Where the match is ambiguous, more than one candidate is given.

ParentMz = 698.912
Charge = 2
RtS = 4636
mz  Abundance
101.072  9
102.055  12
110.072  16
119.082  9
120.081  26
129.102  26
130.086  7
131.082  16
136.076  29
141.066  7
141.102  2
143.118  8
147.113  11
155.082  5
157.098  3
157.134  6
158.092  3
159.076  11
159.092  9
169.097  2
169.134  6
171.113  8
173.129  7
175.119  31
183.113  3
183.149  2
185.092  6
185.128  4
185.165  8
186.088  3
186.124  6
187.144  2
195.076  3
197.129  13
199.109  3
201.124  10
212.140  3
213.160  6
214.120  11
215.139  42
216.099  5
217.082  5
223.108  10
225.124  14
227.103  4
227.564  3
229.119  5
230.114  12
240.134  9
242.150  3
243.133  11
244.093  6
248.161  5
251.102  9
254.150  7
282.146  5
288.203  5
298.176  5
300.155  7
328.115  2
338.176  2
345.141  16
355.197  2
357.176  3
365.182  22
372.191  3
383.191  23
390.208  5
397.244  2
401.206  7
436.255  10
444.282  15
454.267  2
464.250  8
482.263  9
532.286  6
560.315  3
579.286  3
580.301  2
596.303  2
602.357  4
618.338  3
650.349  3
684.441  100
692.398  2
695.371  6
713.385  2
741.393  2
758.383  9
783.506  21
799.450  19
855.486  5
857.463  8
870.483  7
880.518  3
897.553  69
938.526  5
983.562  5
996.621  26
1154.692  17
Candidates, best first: {"ELGTVNVPSLVIR": "99%"}
Modifications: none; Molecular formula: C62H109N17O19; Monoisotopic mass: 1395.8086 Da; Bond coverage: 8 of 12; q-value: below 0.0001; Source protein: Hydrolase, alpha/beta fold family (MXAN_4583, Q1D3M2); Location: 212-224; Organism: Myxococcus xanthus
Fragment assignments:
m/z 684.44: y6
m/z 897.55: y8
m/z 215.14: a2
m/z 175.12: y1
m/z 996.62: y9
m/z 383.19: b4-18
m/z 783.51: y7
m/z 1154.69: y11
m/z 131.08: GT-28 internal
m/z 225.12: b2-18
m/z 197.13: VP internal
m/z 102.06: a1
m/z 214.12: VN internal
m/z 243.13: b2
m/z 159.08: GT internal
m/z 201.12: TV internal
m/z 482.26: b5-18
m/z 171.11: LG internal
m/z 143.12: LG-28 internal
m/z 185.17: LV-28 internal
m/z 300.16: b3
m/z 401.21: b4
m/z 141.07: GT-18 internal
m/z 173.13: TV-28 internal
m/z 213.16: LV internal
m/z 695.37: b7-18
m/z 186.12: VN-28 internal
m/z 185.09: PS internal
m/z 169.13: VP-28 internal
m/z 288.20: y2
m/z 282.15: b3-18
m/z 298.18: PSL internal
m/z 157.10: PS-28 internal
m/z 880.52: y8-17
m/z 372.19: GTVN internal
m/z 158.09: y1-17
m/z 183.11: TV-18 internal
m/z 596.30: b6-18
m/z 713.39: b7
m/z 397.24: VPSL internal

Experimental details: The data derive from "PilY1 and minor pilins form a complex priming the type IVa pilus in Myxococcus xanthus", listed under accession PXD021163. Sampled organism(s): Myxococcus xanthus DK 1622. Conditions of this sample: strain: DK1622 derivative. For digestion, trypsin was used. These spectra were measured on Q Exactive.